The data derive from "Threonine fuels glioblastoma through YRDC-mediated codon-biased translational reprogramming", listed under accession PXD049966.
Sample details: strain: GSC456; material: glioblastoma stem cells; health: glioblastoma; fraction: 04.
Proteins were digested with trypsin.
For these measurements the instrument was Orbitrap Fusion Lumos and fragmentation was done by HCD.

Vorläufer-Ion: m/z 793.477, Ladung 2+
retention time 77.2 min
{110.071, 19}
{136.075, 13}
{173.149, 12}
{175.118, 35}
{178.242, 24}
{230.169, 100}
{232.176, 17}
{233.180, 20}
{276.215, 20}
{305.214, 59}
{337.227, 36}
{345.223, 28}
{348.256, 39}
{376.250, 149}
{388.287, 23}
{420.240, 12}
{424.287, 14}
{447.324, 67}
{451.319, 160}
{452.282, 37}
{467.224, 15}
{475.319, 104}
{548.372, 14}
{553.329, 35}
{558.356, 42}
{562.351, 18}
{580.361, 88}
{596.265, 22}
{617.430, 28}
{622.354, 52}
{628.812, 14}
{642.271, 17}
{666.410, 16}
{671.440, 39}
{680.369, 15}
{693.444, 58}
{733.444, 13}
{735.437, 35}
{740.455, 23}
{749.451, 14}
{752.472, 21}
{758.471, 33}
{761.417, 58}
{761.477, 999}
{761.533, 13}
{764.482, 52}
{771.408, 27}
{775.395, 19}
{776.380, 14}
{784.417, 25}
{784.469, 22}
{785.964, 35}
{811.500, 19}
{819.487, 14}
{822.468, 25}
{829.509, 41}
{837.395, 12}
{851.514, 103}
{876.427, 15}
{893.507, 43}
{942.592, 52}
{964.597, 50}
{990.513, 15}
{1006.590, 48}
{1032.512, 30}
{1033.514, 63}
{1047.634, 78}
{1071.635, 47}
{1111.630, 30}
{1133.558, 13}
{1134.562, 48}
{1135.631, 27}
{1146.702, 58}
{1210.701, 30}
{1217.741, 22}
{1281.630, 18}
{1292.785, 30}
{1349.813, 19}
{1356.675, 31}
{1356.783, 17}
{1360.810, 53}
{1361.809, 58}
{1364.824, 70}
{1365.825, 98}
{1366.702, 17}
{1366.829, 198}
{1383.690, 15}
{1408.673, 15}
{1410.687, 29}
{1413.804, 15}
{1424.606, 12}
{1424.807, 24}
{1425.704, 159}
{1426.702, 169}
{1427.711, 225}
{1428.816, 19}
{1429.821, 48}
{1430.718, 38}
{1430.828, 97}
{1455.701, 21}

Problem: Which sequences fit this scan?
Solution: [TMTpro]-AVM[Oxidation]ISAIEK[TMTpro] 99%

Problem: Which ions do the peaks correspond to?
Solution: [(761.477, "p-CH4SO++"), (451.319, "y1+"), (376.250, "b1+"), (475.319, "b2+"), (851.514, "y5+"), (580.361, "y2+"), (1047.634, "y7-CH4SO+"), (447.324, "a2+"), (305.214, "intact tag"), (1146.702, "y8-CH4SO+"), (693.444, "y3+"), (622.354, "b3+"), (942.592, "b7-CH4SO+"), (764.482, "y4+"), (964.597, "y6+"), (1006.590, "b7+"), (1071.635, "b8-CH4SO+"), (893.507, "b6+"), (558.356, "b3-CH4SO+"), (829.509, "b6-CH4SO+"), (348.256, "a1+"), (671.440, "b4-CH4SO+"), (735.437, "b4+"), (758.471, "b5-CH4SO+"), (1111.630, "y7+"), (1210.701, "y8+"), (1135.631, "b8+"), (822.468, "b5+"), (784.469, "p-H2O++"), (562.351, "y2-H2O+")]

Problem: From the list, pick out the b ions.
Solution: b1, b2, b3, b4, b5, b6, b7 and b8.

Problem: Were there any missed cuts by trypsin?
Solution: None present.

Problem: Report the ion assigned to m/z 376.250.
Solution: m/z 376.250 = b1+; the first residue (A), charge 1+.

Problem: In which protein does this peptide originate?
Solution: Splicing factor 3B subunit 3 (SF3B3, Q15393), residues 129 to 137.